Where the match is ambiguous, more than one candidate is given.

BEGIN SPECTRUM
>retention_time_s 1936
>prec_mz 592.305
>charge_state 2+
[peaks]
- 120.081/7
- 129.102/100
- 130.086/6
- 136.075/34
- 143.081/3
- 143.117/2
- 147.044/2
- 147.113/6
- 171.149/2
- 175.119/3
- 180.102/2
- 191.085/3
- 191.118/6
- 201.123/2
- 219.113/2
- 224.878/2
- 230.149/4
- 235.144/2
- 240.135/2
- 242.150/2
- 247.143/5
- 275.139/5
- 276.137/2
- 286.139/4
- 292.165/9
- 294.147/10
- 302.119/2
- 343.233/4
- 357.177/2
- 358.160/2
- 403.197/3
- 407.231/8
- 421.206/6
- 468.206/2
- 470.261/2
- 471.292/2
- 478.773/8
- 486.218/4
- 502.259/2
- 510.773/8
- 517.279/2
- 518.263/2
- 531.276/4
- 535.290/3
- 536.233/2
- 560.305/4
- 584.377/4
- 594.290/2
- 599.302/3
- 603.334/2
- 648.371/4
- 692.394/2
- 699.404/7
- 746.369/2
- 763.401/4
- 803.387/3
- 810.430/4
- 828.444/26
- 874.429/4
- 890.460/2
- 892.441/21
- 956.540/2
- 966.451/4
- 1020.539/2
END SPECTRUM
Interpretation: YKEDIQLM[Oxidation]K (99%)
Modifications: oxidation on M8; Calculated monoisotopic mass: 1182.5955 Da; Explained intensity: 80%; Measured neutral mass: 1182.595 Da
What each peak is: y1 = 147.113 | y2 = 294.147 | y3 = 407.231 | y4 = 535.290 | y5 = 648.371 | y6 = 763.401 | y7 = 892.441 | y8 = 1020.539 | y8++ = 510.773 | b2 = 292.165 | b3 = 421.206 | b4 = 536.233 | b7 = 890.460 | y1-H2O = 129.102 | y1-NH3 = 130.086 | y2-CH4SO = 230.149 | y2-H2O = 276.137 | y3-CH4SO = 343.233 | y4-CH4SO = 471.292 | y4-H2O = 517.279 | y4-NH3 = 518.263 | y5-CH4SO = 584.377 | y6-CH4SO = 699.404 | y6-NH3 = 746.369 | y7-CH4SO = 828.444 | y7-H2O = 874.429 | y8-CH4SO = 956.540 | y8-CH4SO++ = 478.773 | y8-NH3++ = 502.259 | b2-NH3 = 275.139 | b3-H2O = 403.197 | prec-CH4SO++ = 560.305 | int. DIQ = 357.177 | int. EDI = 358.160 | int. DIQL = 470.261 | int. EDIQ = 486.218 | imm. Y = 136.075

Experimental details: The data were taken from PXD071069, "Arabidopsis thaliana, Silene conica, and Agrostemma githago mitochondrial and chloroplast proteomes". The sample: organism: Arabidopsis thaliana; strain: Col-0; material: purified chloroplasts from rosette leaves; time: about 9 weeks after sowing; medium: potting mix, short day (10 h light); extract: PreOmics iST lysis, S-trap tryptic digest. Enzymatic digestion was performed using trypsin. Recorded with HCD fragmentation (instrument: Q Exactive HF).